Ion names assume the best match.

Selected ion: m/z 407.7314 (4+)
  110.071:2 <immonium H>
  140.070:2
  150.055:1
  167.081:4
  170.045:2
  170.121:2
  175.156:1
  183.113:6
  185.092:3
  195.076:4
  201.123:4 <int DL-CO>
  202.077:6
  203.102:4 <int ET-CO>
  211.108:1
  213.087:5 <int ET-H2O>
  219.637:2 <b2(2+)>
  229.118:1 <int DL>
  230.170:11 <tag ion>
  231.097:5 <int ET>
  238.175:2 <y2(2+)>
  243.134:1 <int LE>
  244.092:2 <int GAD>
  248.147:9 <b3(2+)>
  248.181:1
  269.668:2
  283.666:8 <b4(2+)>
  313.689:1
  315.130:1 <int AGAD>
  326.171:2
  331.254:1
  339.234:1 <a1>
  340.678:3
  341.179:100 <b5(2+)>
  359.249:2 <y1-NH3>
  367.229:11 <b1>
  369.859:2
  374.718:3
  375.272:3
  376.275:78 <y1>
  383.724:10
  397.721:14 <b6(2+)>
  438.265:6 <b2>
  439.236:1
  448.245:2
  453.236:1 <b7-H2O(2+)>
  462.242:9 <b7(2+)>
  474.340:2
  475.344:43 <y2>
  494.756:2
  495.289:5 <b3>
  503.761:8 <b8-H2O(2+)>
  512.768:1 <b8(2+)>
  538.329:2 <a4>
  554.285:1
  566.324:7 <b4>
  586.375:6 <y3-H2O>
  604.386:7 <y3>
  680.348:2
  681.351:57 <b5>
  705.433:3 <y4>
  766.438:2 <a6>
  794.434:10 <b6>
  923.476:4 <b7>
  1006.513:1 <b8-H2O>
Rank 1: [TMT6plex]-HAGADLETEVK[TMT6plex]
Match confidence: confident
Runners-up: nothing close
Chemical formula: C65[13C]8H120N16[15N]2O23 | Share of listed intensity explained: 86% | Bonds covered: 10 of 10

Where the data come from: The biological source of the sample is Chryseobacterium sp. P567. Sample details: strain: WX1; material: cells; time: 24 h; medium: doxycycline degradation medium. Protease used: trypsin. Tandem mass spectra were obtained on Orbitrap Exploris 480 by means of HCD fragmentation.